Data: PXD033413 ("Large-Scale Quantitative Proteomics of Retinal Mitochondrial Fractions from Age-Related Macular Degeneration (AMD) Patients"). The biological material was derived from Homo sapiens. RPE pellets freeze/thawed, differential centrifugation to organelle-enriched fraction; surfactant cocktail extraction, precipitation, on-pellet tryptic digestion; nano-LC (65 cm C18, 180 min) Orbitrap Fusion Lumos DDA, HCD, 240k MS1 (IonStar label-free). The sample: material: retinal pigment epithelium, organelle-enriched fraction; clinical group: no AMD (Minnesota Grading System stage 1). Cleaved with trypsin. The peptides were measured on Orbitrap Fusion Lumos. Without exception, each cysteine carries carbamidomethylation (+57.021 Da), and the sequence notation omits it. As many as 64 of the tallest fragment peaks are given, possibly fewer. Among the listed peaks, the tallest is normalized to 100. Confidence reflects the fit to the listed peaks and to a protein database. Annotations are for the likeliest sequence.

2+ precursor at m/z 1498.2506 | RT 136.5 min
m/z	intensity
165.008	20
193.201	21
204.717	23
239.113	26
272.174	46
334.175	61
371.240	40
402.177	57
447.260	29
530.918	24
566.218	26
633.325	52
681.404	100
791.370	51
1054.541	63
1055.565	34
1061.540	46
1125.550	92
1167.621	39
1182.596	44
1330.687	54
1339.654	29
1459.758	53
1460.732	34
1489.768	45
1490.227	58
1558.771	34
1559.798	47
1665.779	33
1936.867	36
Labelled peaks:
y6 681.404
y19 2+ 1125.550
y9 1054.541
b3 334.175
y11 1330.687
y12 1459.758
b6 633.325
y2 272.174
y3 371.240
y10 1167.621
b15 1665.779
b4 447.260
Candidate: AVYLGELPHDQDVVEYIMNQPNVVPR
P(correct): 90%
Formula: C134H207N35O41S
Share of listed intensity explained: 50%
Bonds covered: 11 of 25
Protein: UDP-glucose:glycoprotein glucosyltransferase 1 (UGGT1, Q9NYU2)
Residues: 669-694
Measured neutral mass: 2994.487 Da
Order taken from the database: A1-Y3, G5-E6, P8-V14, M18-Q20, P21-V23, P25-R26